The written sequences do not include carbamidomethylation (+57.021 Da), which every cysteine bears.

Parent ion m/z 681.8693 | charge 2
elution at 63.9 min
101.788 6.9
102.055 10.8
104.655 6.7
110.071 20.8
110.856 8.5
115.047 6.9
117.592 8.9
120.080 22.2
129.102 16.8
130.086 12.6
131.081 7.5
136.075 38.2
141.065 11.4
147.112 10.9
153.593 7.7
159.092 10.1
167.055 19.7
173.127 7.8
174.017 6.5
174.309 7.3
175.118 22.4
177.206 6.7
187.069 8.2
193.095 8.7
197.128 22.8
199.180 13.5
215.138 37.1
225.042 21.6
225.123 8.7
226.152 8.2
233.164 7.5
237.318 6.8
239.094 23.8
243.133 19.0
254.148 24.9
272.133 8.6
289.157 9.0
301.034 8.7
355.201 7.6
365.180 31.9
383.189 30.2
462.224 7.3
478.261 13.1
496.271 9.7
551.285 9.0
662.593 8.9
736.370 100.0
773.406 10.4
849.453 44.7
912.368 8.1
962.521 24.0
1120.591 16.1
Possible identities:
1. ELGTLLGGAYVNR	0.99
Mods: none
Formula: C60H99N17O19
Intensity explained: 46%
Bonds covered: 7 of 12
Source protein: Multidrug efflux system protein (NITMOv2_0022, A0A0K2G680)
Measured neutral mass: 1361.724 Da
What each peak is: {"y7": 736.370, "y8": 849.453, "immonium Y": 136.075, "a2": 215.138, "b4-H2O": 383.189, "y9": 962.521, "y1": 175.118, "b2": 243.133, "y11": 1120.591, "a1": 102.055, "b5-H2O": 496.271, "y4": 551.285, "y2": 289.157, "b2-H2O": 225.123, "y2-NH3": 272.133}

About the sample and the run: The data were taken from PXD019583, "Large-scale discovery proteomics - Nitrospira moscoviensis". Origin (species): Nitrospira moscoviensis. Conditions of this sample: run type: fraction series; strain: M-1; genome: NZ_CP011801.1; material: cells; medium: NOB mineral salts medium with nitrite; setting: membrane bioreactor, steady state; extract: soluble protein fraction, high pH reversed-phase fractionated; fraction: high pH fraction 8. The proteins were cleaved with trypsin. The peptides were measured on Q Exactive.